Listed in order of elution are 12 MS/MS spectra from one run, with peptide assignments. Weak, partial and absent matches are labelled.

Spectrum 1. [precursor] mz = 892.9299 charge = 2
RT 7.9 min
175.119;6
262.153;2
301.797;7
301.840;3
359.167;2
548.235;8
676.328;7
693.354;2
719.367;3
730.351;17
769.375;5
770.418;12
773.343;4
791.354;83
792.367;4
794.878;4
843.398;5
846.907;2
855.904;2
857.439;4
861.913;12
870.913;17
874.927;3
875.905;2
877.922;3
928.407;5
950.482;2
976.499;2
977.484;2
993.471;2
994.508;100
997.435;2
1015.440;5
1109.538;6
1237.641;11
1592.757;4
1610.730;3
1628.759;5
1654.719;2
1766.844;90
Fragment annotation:
175.119 y1 +R
262.153 y2 +S
770.418 y7
857.439 y8 +S
994.508 y9 +H
1109.538 y10 +D
1237.641 y11 +K
719.367 y13^2 +AE
794.878 y14^2 +E[Cation:Na]
843.398 y15^2 +P
548.235 b5
676.328 b6 +K
791.354 b7 +D
928.407 b8 +H
1015.440 b9 +S
1610.730 b15
359.167 y3-NH3
976.499 y9-H2O
977.484 y9-NH3
773.343 b7-H2O
997.435 b9-H2O
1592.757 b15-H2O
Peptide matches:
1. VPEAEKDHSPPTVNSR, carrying a sodium ion in place of a proton (+21.982 Da) at an undetermined site | highly likely, 90%
Taxon: Sordaria macrospora
Neutral mass: 1783.845 Da

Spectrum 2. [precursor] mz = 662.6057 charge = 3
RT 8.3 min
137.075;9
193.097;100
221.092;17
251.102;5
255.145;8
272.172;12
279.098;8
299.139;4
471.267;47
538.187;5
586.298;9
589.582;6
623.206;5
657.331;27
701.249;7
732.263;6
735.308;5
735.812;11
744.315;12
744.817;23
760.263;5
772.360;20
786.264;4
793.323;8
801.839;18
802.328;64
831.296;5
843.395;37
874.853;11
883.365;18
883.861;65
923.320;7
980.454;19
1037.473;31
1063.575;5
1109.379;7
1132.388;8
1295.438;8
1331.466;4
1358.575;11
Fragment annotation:
272.172 y2 +PR
471.267 y4 +AQ
586.298 y5 +D
657.331 y6 +A
772.360 y7 +D
843.395 y8 +A
980.454 y9 +H
1037.473 y10 +G
1358.575 y13 +D[Dehydrated]SH
744.315 y14^2 +E
883.365 y16^2 +YD
221.092 b2 +GY
255.145 y2-NH3
735.308 y14-H2O^2
793.323 y15-NH3^2
874.853 y16-NH3^2
193.097 a2
251.102 internal YD-CO
279.098 internal YD
Peptide matches:
1. GYYDED[Dehydrated]SHGHADADAQPR | more likely than not, 70%
2. GYYDEDS[Dehydrated]HGHADADAQPR | less likely, 15%
Taxon: Sordaria macrospora
Neutral mass: 1984.795 Da

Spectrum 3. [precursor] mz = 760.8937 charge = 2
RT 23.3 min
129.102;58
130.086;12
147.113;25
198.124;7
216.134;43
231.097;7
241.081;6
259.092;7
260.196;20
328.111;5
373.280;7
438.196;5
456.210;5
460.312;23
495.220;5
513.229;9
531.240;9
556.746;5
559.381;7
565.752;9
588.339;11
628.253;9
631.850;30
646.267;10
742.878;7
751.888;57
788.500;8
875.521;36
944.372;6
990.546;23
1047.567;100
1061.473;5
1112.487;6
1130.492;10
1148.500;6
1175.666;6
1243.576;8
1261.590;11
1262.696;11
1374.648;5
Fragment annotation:
147.113 y1 +K
260.196 y2 +I
373.280 y3 +L
460.312 y4 +S
559.381 y5 +V
875.521 y8 +STQ
990.546 y9 +N[Deamidated]
1047.567 y10 +G
1175.666 y11 +K
588.339 y11^2
1262.696 y12 +S
631.850 y12^2
259.092 b2 +EE
531.240 b5 +SKG
646.267 b6 +N[Deamidated]
1061.473 b10
1148.500 b11 +S
1261.590 b12 +L
129.102 y1-H2O
130.086 y1-NH3
241.081 b2-H2O
328.111 b3-H2O
456.210 b4-H2O
513.229 b5-H2O
628.253 b6-H2O
1130.492 b11-H2O
565.752 b11-H2O^2
1243.576 b12-H2O
231.097 a2
751.888 precursor-H2O^2
198.124 internal SK-H2O
216.134 internal SK
Peptide matches:
1. EESKGN[Deamidated]STQVSLIK | almost certain, 99%
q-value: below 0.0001
Taxon: Sordaria macrospora
Neutral mass: 1519.773 Da

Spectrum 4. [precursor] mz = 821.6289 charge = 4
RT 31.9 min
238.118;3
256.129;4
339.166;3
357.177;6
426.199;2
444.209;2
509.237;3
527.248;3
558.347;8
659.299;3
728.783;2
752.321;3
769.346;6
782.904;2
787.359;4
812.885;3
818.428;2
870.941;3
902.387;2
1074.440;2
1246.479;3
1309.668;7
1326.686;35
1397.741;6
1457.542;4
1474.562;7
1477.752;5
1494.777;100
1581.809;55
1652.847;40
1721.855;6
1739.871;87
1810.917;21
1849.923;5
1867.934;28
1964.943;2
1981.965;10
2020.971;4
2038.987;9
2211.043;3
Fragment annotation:
558.347 y4
1326.686 y12
1494.777 y14 +PA
1581.809 y15 +S
1652.847 y16 +A
1739.871 y17 +S
1810.917 y18 +A
1867.934 y19 +G
1981.965 y20 +N
2038.987 y21 +G
256.129 b3 +PSA
357.177 b4 +T
444.209 b5 +S
659.299 b7 +TN
787.359 b9 +GA
902.387 b10 +N[Deamidated]
1309.668 y12-NH3
1477.752 y14-NH3
1721.855 y17-H2O
1849.923 y19-H2O
1964.943 y20-NH3
238.118 b3-H2O
339.166 b4-H2O
426.199 b5-H2O
527.248 b6-H2O
769.346 b9-H2O
Peptide matches:
1. PSATSTNGAN[Deamidated]GNGNGNGASASPAPGNLSANDNIRR with an M+1 precursor | more likely than not, 65%
2. PSATSTNGANGNGN[Deamidated]GNGASASPAPGNLSANDNIRR with an M+1 precursor | less likely, 10%
3. PSATSTNGANGNGNGN[Deamidated]GASASPAPGNLSANDNIRR with an M+1 precursor | less likely, 10%
4. PSATSTNGANGN[Deamidated]GNGNGASASPAPGNLSANDNIRR with an M+1 precursor | less likely, 5%
Taxon: Sordaria macrospora
Neutral mass: 3282.486 Da (M+1 peak)

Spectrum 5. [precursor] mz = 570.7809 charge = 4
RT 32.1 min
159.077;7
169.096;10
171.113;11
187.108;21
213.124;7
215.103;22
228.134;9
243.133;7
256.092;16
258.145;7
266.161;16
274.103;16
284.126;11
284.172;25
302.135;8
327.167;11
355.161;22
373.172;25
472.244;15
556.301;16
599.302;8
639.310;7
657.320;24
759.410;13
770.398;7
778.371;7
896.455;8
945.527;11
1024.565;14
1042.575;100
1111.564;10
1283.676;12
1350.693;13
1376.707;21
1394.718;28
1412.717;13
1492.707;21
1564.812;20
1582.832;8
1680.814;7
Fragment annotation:
284.172 y2 +HK
945.527 y8
1042.575 y9 +P
1680.814 y15
215.103 b2 +VD
302.135 b3 +S
373.172 b4 +A
472.244 b5 +V
657.320 b7 +QG
770.398 b8 +L
266.161 y2-H2O
1024.565 y9-H2O
556.301 y10-H3PO4^2
1283.676 y12-H3PO4
1412.717 y13-H3PO4
1492.707 y13-H2O
1582.832 y15-H3PO4
284.126 b3-H2O
355.161 b4-H2O
639.310 b7-H2O
187.108 a2
159.077 internal SA
171.113 internal AV
228.134 internal VQ
243.133 internal LE
256.092 internal DSA-H2O
258.145 internal KE
274.103 internal DSA
Peptide matches:
1. VDSAVQGLEATS[Phospho]PPKEGHIHK | almost certain, 98%
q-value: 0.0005
Taxon: Sordaria macrospora
Neutral mass: 2279.094 Da

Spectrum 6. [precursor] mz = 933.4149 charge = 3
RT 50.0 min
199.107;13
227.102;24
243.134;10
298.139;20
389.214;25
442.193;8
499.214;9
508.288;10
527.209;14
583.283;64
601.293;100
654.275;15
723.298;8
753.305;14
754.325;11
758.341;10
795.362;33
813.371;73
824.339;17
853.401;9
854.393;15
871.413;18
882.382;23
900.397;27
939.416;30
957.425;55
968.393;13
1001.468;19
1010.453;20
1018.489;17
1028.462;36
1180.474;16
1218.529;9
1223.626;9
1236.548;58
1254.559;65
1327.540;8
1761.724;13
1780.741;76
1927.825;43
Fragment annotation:
389.214 y4
601.293 y6 +PD
813.371 y8 +PD
900.397 y9 +S
957.425 y10 +G
1028.462 y11 +A
1254.559 y13 +PE
1927.825 y20
243.134 b2 +IE
871.413 b8
1018.489 b9 +F
583.283 y6-H2O
795.362 y8-H2O
442.193 y9-NH3^2
939.416 y10-H2O
1010.453 y11-H2O
1236.548 y13-H2O
654.275 b6-NH3
853.401 b8-H2O
854.393 b8-NH3
199.107 internal PT
227.102 internal PE
298.139 internal PEA
527.209 internal PTSD[Dehydrated]GS
Peptide matches:
1. IEANQDTVFPTSD[Dehydrated]GSPEAGSPDPDAGNK | less likely, 20%
2. IEANQDTVFPTSDGSPE[Dehydrated]AGSPDPDAGNK | less likely, 5%
Neutral mass: 2797.223 Da

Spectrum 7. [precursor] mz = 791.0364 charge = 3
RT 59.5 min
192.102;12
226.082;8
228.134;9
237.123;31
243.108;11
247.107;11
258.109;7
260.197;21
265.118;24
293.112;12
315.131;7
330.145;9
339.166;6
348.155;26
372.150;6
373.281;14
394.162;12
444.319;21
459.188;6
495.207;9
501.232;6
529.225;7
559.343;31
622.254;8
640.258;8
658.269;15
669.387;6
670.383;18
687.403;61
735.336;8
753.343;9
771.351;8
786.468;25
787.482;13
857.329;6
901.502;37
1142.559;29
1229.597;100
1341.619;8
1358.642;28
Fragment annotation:
260.197 y2 +LK
373.281 y3 +L
444.319 y4 +A
559.343 y5 +D
687.403 y6 +Q
786.468 y7 +V
901.502 y8 +D
1142.559 y11 +D[Dehydrated]GS
1229.597 y12 +S
1358.642 y13 +E
265.118 b2 +YT
529.225 b4 +TY
658.269 b5 +E
771.351 b6 +L
669.387 y6-H2O
670.383 y6-NH3
1341.619 y13-NH3
735.336 y14-NH3^2
247.107 b2-H2O
348.155 b3-H2O
640.258 b5-H2O
753.343 b6-H2O
237.123 a2
501.232 a4
228.134 internal LN
243.108 internal NQ
258.109 internal QE
293.112 internal YE
315.131 internal QDA
372.150 internal NQE
394.162 internal TYE
495.207 internal TTYE
Peptide matches:
1. YTTYELNQESD[Dehydrated]GSDVQDALLK | about even, 60%
2. YTTYELNQESDGSD[Dehydrated]VQDALLK | less likely, 15%
3. YTTYELNQESDGS[Dehydrated]DVQDALLK | less likely, 10%
Taxon: Sordaria macrospora
Neutral mass: 2370.087 Da

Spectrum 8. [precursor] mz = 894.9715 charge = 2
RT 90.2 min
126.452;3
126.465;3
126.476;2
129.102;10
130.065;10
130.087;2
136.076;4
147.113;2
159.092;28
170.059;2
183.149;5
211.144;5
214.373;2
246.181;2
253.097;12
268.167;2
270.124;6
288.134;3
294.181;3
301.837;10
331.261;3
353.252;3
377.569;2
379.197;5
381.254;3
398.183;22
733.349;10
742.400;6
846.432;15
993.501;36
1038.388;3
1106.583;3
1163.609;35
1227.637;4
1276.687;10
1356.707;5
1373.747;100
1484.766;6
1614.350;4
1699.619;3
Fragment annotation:
147.113 y1 +K
246.181 y2 +V
733.349 y6
846.432 y7 +I
993.501 y8 +F
1106.583 y9 +L
1163.609 y10 +G
1276.687 y11 +L
1373.747 y12 +P
288.134 b2 +WT
129.102 y1-H2O
130.087 y1-NH3
1356.707 y12-NH3
1484.766 y13-NH3
742.400 y13-H2O^2
270.124 b2-H2O
398.183 b3-H2O
183.149 internal PL-CO
211.144 internal PL
268.167 internal PLG
159.092 immonium W
Peptide matches:
1. WTQPLGLFIN[Ammonia-loss]NEFVK | less likely, 35%
2. WTQPLGLFINN[Ammonia-loss]EFVK | less likely, 35%
Neutral mass: 1787.928 Da

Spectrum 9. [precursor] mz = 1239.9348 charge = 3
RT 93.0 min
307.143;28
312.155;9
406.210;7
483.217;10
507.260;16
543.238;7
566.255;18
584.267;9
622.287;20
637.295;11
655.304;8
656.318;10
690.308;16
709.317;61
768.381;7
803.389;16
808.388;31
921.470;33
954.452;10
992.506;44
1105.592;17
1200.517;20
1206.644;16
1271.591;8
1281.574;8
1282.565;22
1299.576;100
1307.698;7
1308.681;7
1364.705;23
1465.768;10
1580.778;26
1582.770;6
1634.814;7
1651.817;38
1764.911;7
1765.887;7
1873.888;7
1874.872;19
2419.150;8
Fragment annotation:
307.143 y2 +C[Carbamidomethyl]K
406.210 y3 +V
507.260 y4 +T
622.287 y5 +D
709.317 y6 +S
808.388 y7 +V
921.470 y8 +L
992.506 y9 +A
1105.592 y10 +L
1206.644 y11 +T
1307.698 y12 +T
1364.705 y13 +G
1465.768 y14 +T
1580.778 y15 +D
1651.817 y16 +A
1764.911 y17 +I
690.308 b7
803.389 b8 +I
1200.517 b12
1299.576 b13 +V
1281.574 b13-H2O
1282.565 b13-NH3
1271.591 a13
312.155 internal PVD
483.217 internal PVDGN
543.238 internal PSESAA
584.267 internal PVDGNT
Peptide matches:
1. FPSESAAINGEN[Ammonia-loss]VPVDGNTAIADTGTTLALVSDTVC[Carbamidomethyl]K | less likely, 35%
2. FPSESAAIN[Ammonia-loss]GENVPVDGNTAIADTGTTLALVSDTVC[Carbamidomethyl]K | less likely, 35%
Neutral mass: 3716.783 Da

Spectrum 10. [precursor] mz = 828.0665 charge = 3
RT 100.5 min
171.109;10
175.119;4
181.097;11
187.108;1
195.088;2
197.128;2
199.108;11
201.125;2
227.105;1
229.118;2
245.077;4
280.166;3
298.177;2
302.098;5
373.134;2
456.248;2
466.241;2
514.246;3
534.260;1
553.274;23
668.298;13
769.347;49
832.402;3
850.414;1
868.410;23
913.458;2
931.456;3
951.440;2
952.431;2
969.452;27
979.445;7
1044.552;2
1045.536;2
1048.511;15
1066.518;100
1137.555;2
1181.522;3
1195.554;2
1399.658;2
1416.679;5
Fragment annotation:
175.119 y1 +R
466.241 y4 +SGF
553.274 y5 +S
668.298 y6 +D
769.347 y7 +T
868.410 y8 +V
969.452 y9 +T
1066.518 y10 +P
1137.555 y11 +A
456.248 b5
832.402 b7 +W[Trp->Kynurenin]W
931.456 b8 +V
1044.552 b9 +L
1416.679 b13
850.414 y8-H2O
951.440 y9-H2O
952.431 y9-NH3
1048.511 y10-H2O
913.458 b8-H2O
181.097 internal PT-H2O
199.108 internal PT
201.125 internal TV
229.118 internal LD
245.077 internal DE
280.166 internal PTV-H2O
298.177 internal PTV
302.098 internal DEG
373.134 internal DEGA
Peptide matches:
1. IGLGDW[Trp->Kynurenin]WVLDEGAPTVTDSSGFR | about even, 45%
2. IGLGDWW[Trp->Kynurenin]VLDEGAPTVTDSSGFR | about even, 45%
Taxon: Sordaria macrospora
Neutral mass: 2481.178 Da

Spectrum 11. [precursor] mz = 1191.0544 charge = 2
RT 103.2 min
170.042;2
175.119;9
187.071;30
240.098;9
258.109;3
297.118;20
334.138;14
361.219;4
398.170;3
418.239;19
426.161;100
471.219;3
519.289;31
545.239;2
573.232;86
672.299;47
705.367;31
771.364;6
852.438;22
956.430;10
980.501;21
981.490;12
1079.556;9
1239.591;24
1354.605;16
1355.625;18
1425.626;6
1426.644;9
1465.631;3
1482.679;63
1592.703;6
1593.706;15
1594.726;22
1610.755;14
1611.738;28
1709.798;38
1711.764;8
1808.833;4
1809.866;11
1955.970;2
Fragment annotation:
175.119 y1 +R
361.219 y3 +SV
418.239 y4 +G
519.289 y5 +T
705.367 y6 +W
852.438 y7 +F
980.501 y8 +Q
1079.556 y9 +V
1239.591 y10 +C[Carbamidomethyl]
1354.605 y11 +D
1482.679 y13 +GA
1610.755 y14 +Q
1709.798 y15 +V
1955.970 y17 +FV
240.098 b3 +AN[Ammonia-loss]A
297.118 b4 +G
426.161 b5 +E
573.232 b6 +F
672.299 b7 +V
771.364 b8 +V
956.430 b10 +QG
1465.631 y13-NH3
1592.703 y14-H2O
1593.706 y14-NH3
545.239 a6
187.071 internal GE
258.109 internal AGE
334.138 internal GEF
Peptide matches:
1. AN[Ammonia-loss]AGEFVVQGADC[Carbamidomethyl]VQFWTGSVR | more likely than not, 70%
Neutral mass: 2380.094 Da

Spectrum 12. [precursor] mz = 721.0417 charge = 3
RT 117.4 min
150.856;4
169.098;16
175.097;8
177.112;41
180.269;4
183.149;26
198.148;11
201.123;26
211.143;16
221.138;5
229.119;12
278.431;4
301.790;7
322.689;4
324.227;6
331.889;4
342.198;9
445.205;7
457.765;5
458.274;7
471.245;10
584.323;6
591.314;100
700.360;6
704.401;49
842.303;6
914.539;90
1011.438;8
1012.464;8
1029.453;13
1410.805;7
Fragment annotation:
591.314 y5
704.401 y6 +L
914.539 y8 +PI
457.765 y8^2
229.119 b2 +N[Deamidated]L
342.198 b3 +I
471.245 b4 +E
584.323 b5 +L
1029.453 b9
1012.464 b9-NH3
201.123 a2
169.098 internal AP
183.149 internal PI-CO
211.143 internal PI
324.227 internal PIL
445.205 internal PAFE
Peptide matches:
1. N[Deamidated]LIELDDQSFAPILPAFEK | highly likely, 90%
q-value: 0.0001
Taxon: Sordaria macrospora
Neutral mass: 2160.103 Da

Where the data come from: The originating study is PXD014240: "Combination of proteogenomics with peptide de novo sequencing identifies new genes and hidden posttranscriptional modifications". The sample analysed here came from Sordaria macrospora. Sample conditions: strain: R19027 (wild type); genotype: wild type; genome: PRJNA391581; material: mycelium; time: 7 days; medium: BMM liquid medium; method: trypsin digestion, pH 8. Peptides were generated by digestion with trypsin.